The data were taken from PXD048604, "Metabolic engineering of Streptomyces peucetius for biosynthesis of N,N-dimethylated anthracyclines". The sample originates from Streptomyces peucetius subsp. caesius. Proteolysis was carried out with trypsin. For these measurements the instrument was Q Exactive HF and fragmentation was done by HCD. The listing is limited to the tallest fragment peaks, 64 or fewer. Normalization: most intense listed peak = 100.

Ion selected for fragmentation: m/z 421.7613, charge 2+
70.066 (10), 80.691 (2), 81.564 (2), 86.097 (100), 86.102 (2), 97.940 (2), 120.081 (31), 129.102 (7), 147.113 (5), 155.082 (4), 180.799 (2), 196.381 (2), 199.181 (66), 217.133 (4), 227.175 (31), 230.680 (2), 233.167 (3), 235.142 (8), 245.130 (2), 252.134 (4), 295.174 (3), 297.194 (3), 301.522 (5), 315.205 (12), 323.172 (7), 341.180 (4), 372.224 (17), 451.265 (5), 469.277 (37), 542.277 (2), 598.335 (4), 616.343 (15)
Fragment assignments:
86.097: immonium L/I
199.181: a(2)
469.277: y(5)
227.175: b(2)
120.081: immonium F
372.224: y(4)
616.343: y(6)
315.205: y(3)
70.066: immonium P
235.142: y(5)²⁺
129.102: y(1)-H2O
323.172: internal PGPA
147.113: y(1)
252.134: internal PGP
155.082: internal PG
217.133: internal FP-CO
297.194: y(3)-H2O
245.130: internal FP
Call: LLFPGPAK
Conf.: 99%
Molecular formula: C42H67N9O9
Share of listed intensity explained: 90%
Cleavages seen: 5 of 7
From protein: Pyruvate carboxylase (OGH68_01335, A0ABY6HZW2)
Precursor neutral mass: 841.508 Da